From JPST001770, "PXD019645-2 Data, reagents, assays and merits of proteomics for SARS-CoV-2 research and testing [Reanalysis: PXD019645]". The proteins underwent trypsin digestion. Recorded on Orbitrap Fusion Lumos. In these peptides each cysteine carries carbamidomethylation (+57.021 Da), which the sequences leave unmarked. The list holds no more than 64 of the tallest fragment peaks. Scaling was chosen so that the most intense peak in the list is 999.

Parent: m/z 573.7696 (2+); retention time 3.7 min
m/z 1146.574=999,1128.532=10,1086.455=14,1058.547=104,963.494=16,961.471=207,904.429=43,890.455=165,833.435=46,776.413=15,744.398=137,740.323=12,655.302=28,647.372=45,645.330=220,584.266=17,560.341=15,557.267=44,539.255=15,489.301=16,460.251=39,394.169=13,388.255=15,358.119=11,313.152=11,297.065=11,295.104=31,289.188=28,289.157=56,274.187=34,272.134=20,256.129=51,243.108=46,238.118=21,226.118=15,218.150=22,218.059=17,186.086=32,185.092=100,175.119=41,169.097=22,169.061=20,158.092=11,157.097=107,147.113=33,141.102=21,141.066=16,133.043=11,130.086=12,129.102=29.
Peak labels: 175.119 y1; 274.187 y2; 460.251 y4; 645.330 y6; 744.398 y7; 904.429 y8; 186.086 b2; 243.108 b3; 557.267 y5-17; 169.061 b2-17; 158.092 a2; 133.043 imm C(cam)
Sequence: ANGCVANGEVR
Match probability: 0.99
PTMs: only the fixed ones
Elemental formula: C44H75N17O17S
Bond coverage: 7 of 10
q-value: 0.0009